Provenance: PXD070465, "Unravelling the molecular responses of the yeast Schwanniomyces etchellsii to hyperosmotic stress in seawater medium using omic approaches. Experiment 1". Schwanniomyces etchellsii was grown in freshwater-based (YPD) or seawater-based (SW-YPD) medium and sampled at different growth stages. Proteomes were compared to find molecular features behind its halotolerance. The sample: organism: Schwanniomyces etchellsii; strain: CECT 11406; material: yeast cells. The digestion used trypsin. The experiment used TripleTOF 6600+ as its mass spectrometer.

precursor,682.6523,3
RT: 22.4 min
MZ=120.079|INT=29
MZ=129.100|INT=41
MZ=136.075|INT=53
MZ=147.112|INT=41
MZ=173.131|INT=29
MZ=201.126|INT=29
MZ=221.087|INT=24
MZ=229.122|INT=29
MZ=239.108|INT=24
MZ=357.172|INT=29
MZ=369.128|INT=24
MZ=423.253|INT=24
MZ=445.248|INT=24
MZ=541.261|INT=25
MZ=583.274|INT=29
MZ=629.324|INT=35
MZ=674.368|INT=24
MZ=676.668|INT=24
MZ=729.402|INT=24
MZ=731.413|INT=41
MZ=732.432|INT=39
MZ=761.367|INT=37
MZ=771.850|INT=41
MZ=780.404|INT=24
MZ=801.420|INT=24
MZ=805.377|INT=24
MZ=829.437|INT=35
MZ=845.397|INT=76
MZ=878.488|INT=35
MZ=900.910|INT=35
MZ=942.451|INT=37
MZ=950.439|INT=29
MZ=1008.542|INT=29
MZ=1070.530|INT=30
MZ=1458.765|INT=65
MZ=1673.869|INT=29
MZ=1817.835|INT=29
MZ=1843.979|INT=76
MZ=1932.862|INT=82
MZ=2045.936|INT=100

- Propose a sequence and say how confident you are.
  LDQFSMDKHDFVC(cam)IYK - 99%

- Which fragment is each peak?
  precursor at 2045.936 | y15 at 1932.862 | y13 2+ at 845.397 | immonium Y at 136.075 | y1 at 147.112 | y12 2+ at 771.850 | y6 at 829.437 | y14-NH3 2+ at 900.910 | b2 at 229.122 | b15 2+ at 950.439 | y14 at 1817.835 | immonium F at 120.079 | a2 at 201.126 | b3 at 357.172 | y8 2+ at 541.261 | y3 at 423.253

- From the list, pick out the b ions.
  b2, b3 and b15.

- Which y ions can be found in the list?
  y1, y3, y6, y8, y12, y13, y14 and y15.

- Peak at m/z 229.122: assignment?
  At m/z 229.122: b2, corresponding to the first 2 residues (LD), charge 1+.